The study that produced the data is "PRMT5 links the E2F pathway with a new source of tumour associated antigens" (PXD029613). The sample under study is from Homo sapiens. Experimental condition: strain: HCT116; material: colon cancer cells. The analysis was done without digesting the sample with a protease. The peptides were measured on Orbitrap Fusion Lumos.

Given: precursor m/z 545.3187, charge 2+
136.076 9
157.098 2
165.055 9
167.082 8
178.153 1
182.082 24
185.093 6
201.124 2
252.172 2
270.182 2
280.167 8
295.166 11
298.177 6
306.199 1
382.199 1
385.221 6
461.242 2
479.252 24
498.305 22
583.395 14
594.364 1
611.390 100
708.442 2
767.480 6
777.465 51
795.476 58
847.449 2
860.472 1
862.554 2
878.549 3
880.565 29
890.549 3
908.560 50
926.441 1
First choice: RIDLIPSLY - 0.99
Mods: none
Elemental formula: C51H84N12O14
Calculated mass: 1088.6230 Da
Precursor mass error: -0.1 ppm
From protein: Nuclear pore complex protein Nup88 (NUP88, Q99567)
Measured neutral mass: 1088.623 Da
Order not fixed by the main ion series: R1-D3
Identified fragments:
182.082,y1
295.166,y2
382.199,y3
479.252,y4
385.221,b3
498.305,b4
611.390,b5
306.199,b5++
708.442,b6
795.476,b7
908.560,b8
461.242,y4-H2O
594.364,b5-NH3
777.465,b7-H2O
890.549,b8-H2O
583.395,a5
767.480,a7
880.565,a8
157.098,internal-PS-CO
167.082,internal-PS-H2O
185.093,internal-PS
201.124,internal-SL
280.167,internal-IPS-H2O
298.177,internal-IPS
136.076,Imm-Y